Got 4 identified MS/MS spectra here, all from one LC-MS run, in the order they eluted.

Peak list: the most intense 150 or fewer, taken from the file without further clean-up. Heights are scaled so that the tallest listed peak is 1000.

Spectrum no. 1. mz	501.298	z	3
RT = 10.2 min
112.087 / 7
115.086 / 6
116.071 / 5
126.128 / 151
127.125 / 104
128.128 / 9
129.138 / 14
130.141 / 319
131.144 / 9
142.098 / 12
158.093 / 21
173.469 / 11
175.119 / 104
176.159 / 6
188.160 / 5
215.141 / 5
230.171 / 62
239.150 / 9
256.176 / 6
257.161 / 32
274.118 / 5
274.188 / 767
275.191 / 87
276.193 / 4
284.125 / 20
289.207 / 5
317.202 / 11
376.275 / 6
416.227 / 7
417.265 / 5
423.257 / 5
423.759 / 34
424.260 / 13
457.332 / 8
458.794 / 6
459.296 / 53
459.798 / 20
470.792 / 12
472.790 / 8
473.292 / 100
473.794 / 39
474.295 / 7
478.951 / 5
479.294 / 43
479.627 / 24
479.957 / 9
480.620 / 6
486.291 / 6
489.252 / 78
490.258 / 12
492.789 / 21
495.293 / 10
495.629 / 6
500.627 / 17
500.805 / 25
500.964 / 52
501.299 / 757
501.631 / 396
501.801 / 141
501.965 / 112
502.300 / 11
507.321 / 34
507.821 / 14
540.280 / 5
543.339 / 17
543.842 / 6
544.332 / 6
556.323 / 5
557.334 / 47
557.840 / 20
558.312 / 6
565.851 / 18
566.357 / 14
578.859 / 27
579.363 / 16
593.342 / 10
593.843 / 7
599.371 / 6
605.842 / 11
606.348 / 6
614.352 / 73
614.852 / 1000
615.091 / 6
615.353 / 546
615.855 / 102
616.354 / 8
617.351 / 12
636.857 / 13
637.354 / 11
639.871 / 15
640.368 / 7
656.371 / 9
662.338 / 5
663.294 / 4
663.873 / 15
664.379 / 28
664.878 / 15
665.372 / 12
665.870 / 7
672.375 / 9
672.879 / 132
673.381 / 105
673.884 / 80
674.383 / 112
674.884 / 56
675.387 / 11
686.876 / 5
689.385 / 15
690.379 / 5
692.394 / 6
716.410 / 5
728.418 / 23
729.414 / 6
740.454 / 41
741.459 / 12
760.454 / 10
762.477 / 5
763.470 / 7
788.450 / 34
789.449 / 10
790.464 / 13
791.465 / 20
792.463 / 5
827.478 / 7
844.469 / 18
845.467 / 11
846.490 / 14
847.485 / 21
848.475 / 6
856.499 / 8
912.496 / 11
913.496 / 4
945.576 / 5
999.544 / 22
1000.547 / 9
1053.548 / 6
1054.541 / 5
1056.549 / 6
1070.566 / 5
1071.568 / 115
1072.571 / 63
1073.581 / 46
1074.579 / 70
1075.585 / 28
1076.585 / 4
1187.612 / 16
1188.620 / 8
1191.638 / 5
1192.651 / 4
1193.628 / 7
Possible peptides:
1) [TMT6plex]-SGDK[TMT6plex]VPADVR 99%
Theoretical neutral mass: 1500.8666 Da; Explained intensity: 71%
Identified fragments:
175.119 → y(1)+
274.188 → y(2)+
656.371 → y(6)+
507.321 → y(7)++
593.342 → y(9)++
317.202 → b(1)+
489.252 → b(3)+
423.759 → b(4)++
945.576 → b(5)+
473.292 → b(5)++
557.334 → b(7)++
614.852 → b(8)++
664.379 → b(9)++
158.093 → y(1)-NH3+
256.176 → y(2)-H2O+
257.161 → y(2)-NH3+
540.280 → y(5)-NH3+
556.323 → y(8)-NH3++
605.842 → b(8)-H2O++
289.207 → a(1)+
495.293 → precursor-H2O+++
501.299 → precursor+++
284.125 → int(PAD)
457.332 → int(K[TMT6plex]V)
112.087 → R-NH3 immonium
230.171 → intact tag
126.128 → reporter ion
127.125 → reporter ion
128.128 → reporter ion
129.138 → reporter ion
130.141 → reporter ion
131.144 → reporter ion
275.191 → y(2)+ iso1
276.193 → y(2)+ iso2
424.260 → b(4)++ iso1
473.794 → b(5)++ iso1
474.295 → b(5)++ iso2
490.258 → b(3)+ iso1
495.629 → precursor-H2O+++ iso1
501.631 → precursor+++ iso1
501.965 → precursor+++ iso2
502.300 → precursor+++ iso3
507.821 → y(7)++ iso1
557.840 → b(7)++ iso1
593.843 → y(9)++ iso1
606.348 → b(8)-H2O++ iso1
615.353 → b(8)++ iso1
615.855 → b(8)++ iso2
616.354 → b(8)++ iso3
664.878 → b(9)++ iso1

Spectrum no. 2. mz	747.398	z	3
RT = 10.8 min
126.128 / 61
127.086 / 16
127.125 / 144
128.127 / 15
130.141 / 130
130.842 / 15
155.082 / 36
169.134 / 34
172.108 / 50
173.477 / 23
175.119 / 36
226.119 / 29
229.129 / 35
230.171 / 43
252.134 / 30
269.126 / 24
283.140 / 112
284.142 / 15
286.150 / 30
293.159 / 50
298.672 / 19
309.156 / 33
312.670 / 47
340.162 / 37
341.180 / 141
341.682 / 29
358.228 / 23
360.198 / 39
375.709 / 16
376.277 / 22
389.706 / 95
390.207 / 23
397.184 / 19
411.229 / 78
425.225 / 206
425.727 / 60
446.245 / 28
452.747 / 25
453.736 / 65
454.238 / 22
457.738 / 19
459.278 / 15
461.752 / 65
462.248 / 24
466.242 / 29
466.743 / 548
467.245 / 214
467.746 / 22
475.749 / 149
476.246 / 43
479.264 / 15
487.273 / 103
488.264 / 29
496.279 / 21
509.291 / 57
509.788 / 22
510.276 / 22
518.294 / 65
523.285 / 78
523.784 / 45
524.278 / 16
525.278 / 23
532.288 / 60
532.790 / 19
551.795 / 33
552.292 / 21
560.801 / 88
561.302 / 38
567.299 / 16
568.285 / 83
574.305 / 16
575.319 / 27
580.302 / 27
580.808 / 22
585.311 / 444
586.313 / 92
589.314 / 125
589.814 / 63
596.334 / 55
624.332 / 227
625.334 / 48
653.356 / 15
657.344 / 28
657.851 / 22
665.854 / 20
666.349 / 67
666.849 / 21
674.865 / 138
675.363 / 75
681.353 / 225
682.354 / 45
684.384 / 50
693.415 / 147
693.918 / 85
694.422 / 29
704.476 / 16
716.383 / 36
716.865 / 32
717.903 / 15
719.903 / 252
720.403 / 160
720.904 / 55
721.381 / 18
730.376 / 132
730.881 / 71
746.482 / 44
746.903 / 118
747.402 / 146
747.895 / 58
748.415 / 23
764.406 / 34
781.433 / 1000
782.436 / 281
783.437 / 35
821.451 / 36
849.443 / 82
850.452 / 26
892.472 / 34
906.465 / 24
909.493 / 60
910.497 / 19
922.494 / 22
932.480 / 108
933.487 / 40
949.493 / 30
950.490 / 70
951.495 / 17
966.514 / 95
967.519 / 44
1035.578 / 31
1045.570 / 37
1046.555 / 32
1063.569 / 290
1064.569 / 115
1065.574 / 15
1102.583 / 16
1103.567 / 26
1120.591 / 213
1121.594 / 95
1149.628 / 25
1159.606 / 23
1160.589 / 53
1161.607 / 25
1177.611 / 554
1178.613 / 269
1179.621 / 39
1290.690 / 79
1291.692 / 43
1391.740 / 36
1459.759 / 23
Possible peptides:
1) [TMT6plex]-QEHGPATIGGPGQPVPQGQR 99%
Theoretical neutral mass: 2239.1661 Da; Explained intensity: 80%
Identified fragments:
175.119 → y(1)+
360.198 → y(3)+
488.264 → y(4)+
585.311 → y(5)+
293.159 → y(5)++
684.384 → y(6)+
781.433 → y(7)+
909.493 → y(8)+
966.514 → y(9)+
1290.690 → y(13)+
1391.740 → y(14)+
358.228 → b(1)+
487.273 → b(2)+
624.332 → b(3)+
312.670 → b(3)++
681.353 → b(4)+
341.180 → b(4)++
389.706 → b(5)++
849.443 → b(6)+
425.225 → b(6)++
950.490 → b(7)+
475.749 → b(7)++
1063.569 → b(8)+
532.288 → b(8)++
1120.591 → b(9)+
560.801 → b(9)++
1177.611 → b(10)+
589.314 → b(10)++
666.349 → b(12)++
1459.759 → b(13)+
730.376 → b(13)++
286.150 → y(2)-NH3+
568.285 → y(5)-NH3+
764.406 → y(7)-NH3+
892.472 → y(8)-NH3+
949.493 → y(9)-NH3+
932.480 → b(7)-H2O+
466.743 → b(7)-H2O++
1045.570 → b(8)-H2O+
1046.555 → b(8)-NH3+
523.285 → b(8)-H2O++
1102.583 → b(9)-H2O+
1103.567 → b(9)-NH3+
551.795 → b(9)-H2O++
1159.606 → b(10)-H2O+
1160.589 → b(10)-NH3+
580.302 → b(10)-H2O++
657.344 → b(12)-H2O++
721.381 → b(13)-H2O++
459.278 → a(2)+
596.334 → a(3)+
653.356 → a(4)+
821.451 → a(6)+
922.494 → a(7)+
1035.578 → a(8)+
1149.628 → a(10)+
747.402 → precursor+++
127.086 → int(GP-CO)
155.082 → int(GP)
226.119 → int(QP)
269.126 → int(GGPG)
283.140 → int(PGQ)
340.162 → int(GPGQ)
479.264 → int(PGQPV)
230.171 → intact tag
126.128 → reporter ion
127.125 → reporter ion
128.127 → reporter ion
130.141 → reporter ion
284.142 → int(PGQ) iso1
341.682 → b(4)++ iso1
390.207 → b(5)++ iso1
425.727 → b(6)++ iso1
467.245 → b(7)-H2O++ iso1
467.746 → b(7)-H2O++ iso2
476.246 → b(7)++ iso1
523.784 → b(8)-H2O++ iso1
532.790 → b(8)++ iso1
552.292 → b(9)-H2O++ iso1
561.302 → b(9)++ iso1
580.808 → b(10)-H2O++ iso1
586.313 → y(5)+ iso1
589.814 → b(10)++ iso1
625.334 → b(3)+ iso1
657.851 → b(12)-H2O++ iso1
666.849 → b(12)++ iso1
682.354 → b(4)+ iso1
730.881 → b(13)++ iso1
782.436 → y(7)+ iso1
783.437 → y(7)+ iso2
850.452 → b(6)+ iso1
910.497 → y(8)+ iso1
933.487 → b(7)-H2O+ iso1
951.495 → b(7)+ iso1
967.519 → y(9)+ iso1
1064.569 → b(8)+ iso1
1065.574 → b(8)+ iso2
1121.594 → b(9)+ iso1
1178.613 → b(10)+ iso1
1179.621 → b(10)+ iso2
1291.692 → y(13)+ iso1

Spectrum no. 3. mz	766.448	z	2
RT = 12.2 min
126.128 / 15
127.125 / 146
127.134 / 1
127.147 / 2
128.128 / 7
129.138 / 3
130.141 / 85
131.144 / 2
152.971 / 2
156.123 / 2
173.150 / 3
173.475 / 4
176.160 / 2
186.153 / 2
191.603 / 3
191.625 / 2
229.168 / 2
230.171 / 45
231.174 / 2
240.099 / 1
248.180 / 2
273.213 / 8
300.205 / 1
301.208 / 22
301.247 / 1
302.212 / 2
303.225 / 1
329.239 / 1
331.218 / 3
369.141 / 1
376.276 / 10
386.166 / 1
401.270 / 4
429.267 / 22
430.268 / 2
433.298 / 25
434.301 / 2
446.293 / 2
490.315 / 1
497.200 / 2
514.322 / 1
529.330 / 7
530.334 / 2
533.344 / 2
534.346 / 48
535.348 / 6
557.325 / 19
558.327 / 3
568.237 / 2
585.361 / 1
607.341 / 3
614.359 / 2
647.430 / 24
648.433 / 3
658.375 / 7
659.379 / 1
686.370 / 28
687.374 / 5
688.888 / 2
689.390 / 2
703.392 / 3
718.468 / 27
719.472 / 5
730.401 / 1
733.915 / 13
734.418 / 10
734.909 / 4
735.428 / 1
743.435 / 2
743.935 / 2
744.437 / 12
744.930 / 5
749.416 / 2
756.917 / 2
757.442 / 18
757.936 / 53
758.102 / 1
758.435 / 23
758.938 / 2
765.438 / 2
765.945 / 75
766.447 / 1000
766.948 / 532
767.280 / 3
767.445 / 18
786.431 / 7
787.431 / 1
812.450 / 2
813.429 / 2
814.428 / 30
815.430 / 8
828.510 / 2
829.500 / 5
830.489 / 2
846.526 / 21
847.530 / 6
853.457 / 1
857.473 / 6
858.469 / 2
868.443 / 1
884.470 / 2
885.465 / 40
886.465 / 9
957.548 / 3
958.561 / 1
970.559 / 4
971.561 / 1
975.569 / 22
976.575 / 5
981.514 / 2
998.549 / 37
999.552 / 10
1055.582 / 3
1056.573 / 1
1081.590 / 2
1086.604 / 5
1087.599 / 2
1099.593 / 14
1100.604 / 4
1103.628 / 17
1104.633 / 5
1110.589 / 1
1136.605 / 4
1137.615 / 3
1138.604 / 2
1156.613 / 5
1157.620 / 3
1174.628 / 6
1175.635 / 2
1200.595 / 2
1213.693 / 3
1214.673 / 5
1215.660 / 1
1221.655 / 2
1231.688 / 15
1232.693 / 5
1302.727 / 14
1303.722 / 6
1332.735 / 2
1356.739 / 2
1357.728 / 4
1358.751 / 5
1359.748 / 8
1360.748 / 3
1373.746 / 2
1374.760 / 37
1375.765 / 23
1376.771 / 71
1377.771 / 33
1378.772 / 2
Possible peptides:
1) [TMT6plex]-AQQEQAITGK[TMT6plex] 99%
Theoretical neutral mass: 1530.8772 Da; Explained intensity: 85%
Identified fragments:
376.276 → y(1)+
433.298 → y(2)+
534.346 → y(3)+
647.430 → y(4)+
718.468 → y(5)+
846.526 → y(6)+
975.569 → y(7)+
1103.628 → y(8)+
1231.688 → y(9)+
301.208 → b(1)+
429.267 → b(2)+
557.325 → b(3)+
686.370 → b(4)+
814.428 → b(5)+
885.465 → b(6)+
998.549 → b(7)+
1099.593 → b(8)+
1156.613 → b(9)+
828.510 → y(6)-H2O+
829.500 → y(6)-NH3+
1086.604 → y(8)-NH3+
607.341 → y(9)-H2O++
868.443 → b(6)-NH3+
981.514 → b(7)-NH3+
1081.590 → b(8)-H2O+
1138.604 → b(9)-H2O+
273.213 → a(1)+
401.270 → a(2)+
529.330 → a(3)+
658.375 → a(4)+
786.431 → a(5)+
857.473 → a(6)+
970.559 → a(7)+
757.442 → precursor-H2O++
757.936 → precursor-NH3++
766.447 → precursor++
386.166 → int(QQE)
230.171 → intact tag
126.128 → reporter ion
127.125 → reporter ion
127.134 → reporter ion
128.128 → reporter ion
129.138 → reporter ion
130.141 → reporter ion
131.144 → reporter ion
231.174 → intact tag iso1
302.212 → b(1)+ iso1
430.268 → b(2)+ iso1
434.301 → y(2)+ iso1
530.334 → a(3)+ iso1
535.348 → y(3)+ iso1
558.327 → b(3)+ iso1
648.433 → y(4)+ iso1
659.379 → a(4)+ iso1
687.374 → b(4)+ iso1
719.472 → y(5)+ iso1
758.435 → precursor-NH3++ iso1
758.938 → precursor-NH3++ iso2
766.948 → precursor++ iso1
767.445 → precursor++ iso2
787.431 → a(5)+ iso1
815.430 → b(5)+ iso1
847.530 → y(6)+ iso1
858.469 → a(6)+ iso1
886.465 → b(6)+ iso1
971.561 → a(7)+ iso1
976.575 → y(7)+ iso1
999.552 → b(7)+ iso1
1087.599 → y(8)-NH3+ iso1
1100.604 → b(8)+ iso1
1104.633 → y(8)+ iso1
1157.620 → b(9)+ iso1
1232.693 → y(9)+ iso1

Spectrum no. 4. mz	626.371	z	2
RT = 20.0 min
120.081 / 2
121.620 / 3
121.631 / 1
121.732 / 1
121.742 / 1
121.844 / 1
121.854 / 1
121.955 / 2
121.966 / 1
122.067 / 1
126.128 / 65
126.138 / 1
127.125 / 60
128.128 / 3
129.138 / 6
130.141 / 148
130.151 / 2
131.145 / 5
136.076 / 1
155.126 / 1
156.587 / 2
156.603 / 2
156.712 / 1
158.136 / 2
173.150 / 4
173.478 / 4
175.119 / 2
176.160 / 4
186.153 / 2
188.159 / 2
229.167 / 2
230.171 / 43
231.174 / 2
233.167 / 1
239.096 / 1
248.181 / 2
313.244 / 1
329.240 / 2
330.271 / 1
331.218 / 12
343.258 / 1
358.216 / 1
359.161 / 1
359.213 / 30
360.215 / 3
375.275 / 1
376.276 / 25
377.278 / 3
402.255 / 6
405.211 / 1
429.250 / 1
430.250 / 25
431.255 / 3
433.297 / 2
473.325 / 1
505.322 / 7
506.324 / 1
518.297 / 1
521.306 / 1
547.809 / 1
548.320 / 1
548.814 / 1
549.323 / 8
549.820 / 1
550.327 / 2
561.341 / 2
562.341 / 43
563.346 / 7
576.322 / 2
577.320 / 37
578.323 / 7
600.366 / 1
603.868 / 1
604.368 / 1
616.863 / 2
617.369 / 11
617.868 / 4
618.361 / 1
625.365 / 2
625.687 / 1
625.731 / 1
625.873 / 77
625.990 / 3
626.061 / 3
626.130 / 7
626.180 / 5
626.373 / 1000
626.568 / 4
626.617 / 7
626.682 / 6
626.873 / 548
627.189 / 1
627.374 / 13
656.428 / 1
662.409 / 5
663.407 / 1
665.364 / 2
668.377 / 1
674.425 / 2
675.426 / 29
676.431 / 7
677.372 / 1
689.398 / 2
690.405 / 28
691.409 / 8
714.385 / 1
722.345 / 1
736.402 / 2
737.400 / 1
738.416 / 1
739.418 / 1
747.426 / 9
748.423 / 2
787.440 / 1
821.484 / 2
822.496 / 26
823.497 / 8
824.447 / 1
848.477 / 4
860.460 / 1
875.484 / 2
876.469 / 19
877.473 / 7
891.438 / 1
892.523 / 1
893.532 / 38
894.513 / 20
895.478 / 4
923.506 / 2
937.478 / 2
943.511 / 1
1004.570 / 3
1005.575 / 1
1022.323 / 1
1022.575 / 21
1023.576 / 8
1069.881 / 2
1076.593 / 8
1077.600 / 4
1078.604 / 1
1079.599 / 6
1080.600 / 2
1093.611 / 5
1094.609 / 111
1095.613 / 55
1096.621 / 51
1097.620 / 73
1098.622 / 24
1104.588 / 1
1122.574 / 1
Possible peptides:
1) [TMT6plex]-EAFLGEK[TMT6plex] 99%
Theoretical neutral mass: 1250.7276 Da; Explained intensity: 60%
Identified fragments:
376.276 → y(1)+
505.322 → y(2)+
562.341 → y(3)+
675.426 → y(4)+
822.496 → y(5)+
893.532 → y(6)+
359.213 → b(1)+
430.250 → b(2)+
577.320 → b(3)+
690.405 → b(4)+
747.426 → b(5)+
876.469 → b(6)+
331.218 → a(1)+
402.255 → a(2)+
549.323 → a(3)+
662.409 → a(4)+
848.477 → a(6)+
617.369 → precursor-H2O++
626.373 → precursor++
120.081 → F immonium
230.171 → intact tag
126.128 → reporter ion
127.125 → reporter ion
128.128 → reporter ion
129.138 → reporter ion
130.141 → reporter ion
131.145 → reporter ion
231.174 → intact tag iso1
360.215 → b(1)+ iso1
377.278 → y(1)+ iso1
431.255 → b(2)+ iso1
506.324 → y(2)+ iso1
550.327 → a(3)+ iso1
563.346 → y(3)+ iso1
578.323 → b(3)+ iso1
617.868 → precursor-H2O++ iso1
663.407 → a(4)+ iso1
676.431 → y(4)+ iso1
691.409 → b(4)+ iso1
748.423 → b(5)+ iso1
823.497 → y(5)+ iso1
877.473 → b(6)+ iso1

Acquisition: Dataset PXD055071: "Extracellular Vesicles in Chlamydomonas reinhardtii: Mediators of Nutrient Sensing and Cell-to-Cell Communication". The sample analysed here came from Chlamydomonas reinhardtii. Conditions of this sample: material: extracellular vesicles from culture medium. The peptides result from digestion with trypsin. Spectra were acquired by HCD fragmentation; the instrument was Orbitrap Fusion.